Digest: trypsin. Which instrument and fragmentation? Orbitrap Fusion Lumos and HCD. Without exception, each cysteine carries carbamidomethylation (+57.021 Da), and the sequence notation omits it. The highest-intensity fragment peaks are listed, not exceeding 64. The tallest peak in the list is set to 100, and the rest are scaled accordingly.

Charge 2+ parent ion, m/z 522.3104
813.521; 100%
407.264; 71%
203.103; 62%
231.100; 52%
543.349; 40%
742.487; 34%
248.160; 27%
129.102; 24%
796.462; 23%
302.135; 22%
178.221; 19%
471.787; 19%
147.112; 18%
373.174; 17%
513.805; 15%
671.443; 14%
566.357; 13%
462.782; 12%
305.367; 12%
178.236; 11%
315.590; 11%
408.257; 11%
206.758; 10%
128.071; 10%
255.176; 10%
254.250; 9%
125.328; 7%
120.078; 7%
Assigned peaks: 147.112 -> y1 +K | 248.160 -> y2 +T | 543.349 -> y5 +PVV | 671.443 -> y6 +K | 742.487 -> y7 +A | 813.521 -> y8 +A | 407.264 -> y8++ | 471.787 -> y9++ +E | 231.100 -> b2 +TE | 302.135 -> b3 +A | 373.174 -> b4 +A | 796.462 -> b8 | 129.102 -> y1-H2O | 462.782 -> y9-H2O++ | 203.103 -> a2 | 513.805 -> parent-NH3++
Hits: {"TEAAKPVVTK": 0.99}
Elemental formula: C46H82N12O15
Mass error: +3.8 ppm
Matched intensity: 81%
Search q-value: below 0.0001
Precursor neutral mass: 1042.606 Da